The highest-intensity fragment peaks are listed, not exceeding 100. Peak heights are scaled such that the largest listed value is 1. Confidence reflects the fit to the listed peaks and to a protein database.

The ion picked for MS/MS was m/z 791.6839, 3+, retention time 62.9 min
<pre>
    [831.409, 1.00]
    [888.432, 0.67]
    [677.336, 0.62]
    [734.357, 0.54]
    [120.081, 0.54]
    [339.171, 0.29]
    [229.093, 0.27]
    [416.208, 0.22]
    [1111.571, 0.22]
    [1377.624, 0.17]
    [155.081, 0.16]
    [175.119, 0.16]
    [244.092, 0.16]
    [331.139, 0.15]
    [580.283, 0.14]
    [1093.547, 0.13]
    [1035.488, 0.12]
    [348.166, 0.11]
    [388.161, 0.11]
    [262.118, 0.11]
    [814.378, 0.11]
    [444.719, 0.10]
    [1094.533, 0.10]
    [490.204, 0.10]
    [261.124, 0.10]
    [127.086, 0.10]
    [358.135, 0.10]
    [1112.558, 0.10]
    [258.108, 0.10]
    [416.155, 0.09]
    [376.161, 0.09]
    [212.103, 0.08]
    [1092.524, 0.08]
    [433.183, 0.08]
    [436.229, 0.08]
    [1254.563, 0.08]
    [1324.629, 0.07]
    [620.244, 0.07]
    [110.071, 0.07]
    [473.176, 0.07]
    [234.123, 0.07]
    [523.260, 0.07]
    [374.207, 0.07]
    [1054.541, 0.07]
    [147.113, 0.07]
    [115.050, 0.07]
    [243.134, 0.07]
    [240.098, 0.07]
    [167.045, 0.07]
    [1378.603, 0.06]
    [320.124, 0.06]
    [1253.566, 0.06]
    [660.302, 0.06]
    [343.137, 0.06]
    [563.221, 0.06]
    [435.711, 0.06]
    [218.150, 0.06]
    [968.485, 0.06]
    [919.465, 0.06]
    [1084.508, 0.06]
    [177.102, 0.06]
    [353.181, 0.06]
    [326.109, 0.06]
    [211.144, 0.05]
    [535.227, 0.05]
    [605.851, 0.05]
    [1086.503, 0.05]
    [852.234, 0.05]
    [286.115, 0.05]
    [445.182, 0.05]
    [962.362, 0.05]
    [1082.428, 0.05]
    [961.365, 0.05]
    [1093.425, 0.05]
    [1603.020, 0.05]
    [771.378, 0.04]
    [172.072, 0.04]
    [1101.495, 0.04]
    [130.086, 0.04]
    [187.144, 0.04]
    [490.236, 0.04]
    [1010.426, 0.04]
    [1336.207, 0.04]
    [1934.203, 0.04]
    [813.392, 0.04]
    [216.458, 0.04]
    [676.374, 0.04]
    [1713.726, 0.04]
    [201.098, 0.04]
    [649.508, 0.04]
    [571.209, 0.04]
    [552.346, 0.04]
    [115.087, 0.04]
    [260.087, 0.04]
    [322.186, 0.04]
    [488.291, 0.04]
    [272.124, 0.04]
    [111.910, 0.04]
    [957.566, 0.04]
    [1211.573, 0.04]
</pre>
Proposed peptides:
1. GGNFGFGDSR(cit)GGGGNFGPGPGSNFR (prob. 95%)
PTMs: citrullination on R10 | Error: -0.8 ppm | Matched intensity: 61% | Organism: Homo sapiens | Observed mass: 2372.030 Da
Assignments: 831.409 = y(8)+ | 888.432 = y(9)+ | 677.336 = y(6)+ | 734.357 = y(7)+ | 120.081 = Imm-F | 339.171 = y(6)++ | 229.093 = b(3)+ | 416.208 = y(8)++ | 1377.624 = y(15)+ | 155.081 = internal-GP | 175.119 = y(1)+ | 580.283 = y(5)+ | 348.166 = a(4)+ | 262.118 = internal-NF | 814.378 = y(8)-NH3+ | 444.719 = y(9)++ | 127.086 = internal-GP-CO | 416.155 = b(5)-NH3+ | 376.161 = b(4)+ | 212.103 = internal-GPG | 433.183 = b(5)+ | 436.229 = y(3)+ | 620.244 = b(7)-NH3+ | 234.123 = internal-NF-CO | 523.260 = y(4)+ | 115.050 = b(2)+ | 320.124 = internal-FGD | 660.302 = y(6)-NH3+ | 563.221 = b(6)-NH3+ | 435.711 = y(9)-H2O++ | 286.115 = internal-GGGN | 1093.425 = b(12)-NH3+ | 172.072 = internal-GN | 813.392 = y(8)-H2O+ | 201.098 = a(3)+ | 260.087 = internal-GDS | 322.186 = y(2)+

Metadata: organism=Homo sapiens. Sample conditions: clinical group: histologically normal; time: adult; material: retina; extract: basic reversed-phase peptide fractionation; method: basic reversed-phase fractionation, LTQ Orbitrap Elite; fraction: 14. The enzyme used for digestion was trypsin. Peptides were fragmented with HCD.